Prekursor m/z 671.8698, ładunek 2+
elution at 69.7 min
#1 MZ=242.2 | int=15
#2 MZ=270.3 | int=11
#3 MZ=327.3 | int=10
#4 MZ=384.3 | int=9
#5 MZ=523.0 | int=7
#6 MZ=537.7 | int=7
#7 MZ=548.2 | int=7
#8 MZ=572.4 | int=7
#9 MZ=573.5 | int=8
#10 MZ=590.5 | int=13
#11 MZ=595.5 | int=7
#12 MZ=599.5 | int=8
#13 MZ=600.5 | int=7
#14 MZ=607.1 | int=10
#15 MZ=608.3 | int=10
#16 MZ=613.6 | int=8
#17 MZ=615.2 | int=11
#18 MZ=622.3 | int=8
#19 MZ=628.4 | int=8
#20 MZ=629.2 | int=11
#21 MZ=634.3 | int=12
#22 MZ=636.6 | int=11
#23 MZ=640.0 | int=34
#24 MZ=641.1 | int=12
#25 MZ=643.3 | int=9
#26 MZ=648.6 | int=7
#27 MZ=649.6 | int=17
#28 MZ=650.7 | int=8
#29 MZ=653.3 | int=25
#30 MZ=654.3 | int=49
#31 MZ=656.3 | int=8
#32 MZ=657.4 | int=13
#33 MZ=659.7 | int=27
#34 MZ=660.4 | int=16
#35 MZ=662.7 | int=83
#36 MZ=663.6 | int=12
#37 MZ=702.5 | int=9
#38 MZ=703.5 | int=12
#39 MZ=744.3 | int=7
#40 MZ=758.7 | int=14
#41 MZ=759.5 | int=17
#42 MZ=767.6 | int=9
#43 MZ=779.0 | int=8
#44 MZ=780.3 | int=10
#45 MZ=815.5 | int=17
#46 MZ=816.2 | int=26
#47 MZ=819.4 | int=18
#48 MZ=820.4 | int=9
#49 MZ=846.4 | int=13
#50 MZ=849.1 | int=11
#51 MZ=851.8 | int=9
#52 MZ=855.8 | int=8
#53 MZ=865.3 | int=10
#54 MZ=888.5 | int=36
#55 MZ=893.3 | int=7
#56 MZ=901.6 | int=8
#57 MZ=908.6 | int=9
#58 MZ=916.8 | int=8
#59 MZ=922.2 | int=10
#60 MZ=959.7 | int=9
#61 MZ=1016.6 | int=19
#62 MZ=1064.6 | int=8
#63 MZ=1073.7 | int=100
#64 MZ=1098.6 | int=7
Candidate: (cam)-LVGGAGEETIIAR (confidence 0.50)
Precursor neutral mass: 1341.725 Da
What each peak is:
573.5 y5
702.5 y6
888.5 y8
959.7 y9
1016.6 y10
1073.7 y11
270.3 b2
327.3 b3
384.3 b4
242.2 a2
662.7 precursor-18^2+

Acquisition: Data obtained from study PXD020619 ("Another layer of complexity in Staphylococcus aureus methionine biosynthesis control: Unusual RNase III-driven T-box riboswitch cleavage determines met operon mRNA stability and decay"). Sample from Staphylococcus aureus subsp. aureus str. Newman. The sample: strain: Newman; material: cells; medium: chemically defined medium without methionine; treatment: methionine addition after methionine deprivation; dose: 10 mM methionine; time: 60 min after methionine addition; method: Orbitrap Elite, label-free. The digesting enzyme was trypsin. Precursor fragmentation: CID. Fragment m/z values are accurate only to about 0.5.